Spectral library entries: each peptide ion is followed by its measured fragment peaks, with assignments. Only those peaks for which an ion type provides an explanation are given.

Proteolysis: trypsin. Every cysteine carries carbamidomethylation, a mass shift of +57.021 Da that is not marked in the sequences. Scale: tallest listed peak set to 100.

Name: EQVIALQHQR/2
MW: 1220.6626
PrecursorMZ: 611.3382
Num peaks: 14
86.096 37 imm(L/I)
102.055 25 a1
240.097 79 b2-H2O
258.108 89 b2
303.177 11 y2
339.167 42 b3-H2O
357.177 26 b3
440.235 12 y3
452.247 9 b4-H2O
568.288 15 y4
681.376 31 y5
752.415 100 y6
865.500 59 y7
964.554 42 y8
Posterior probability: 99%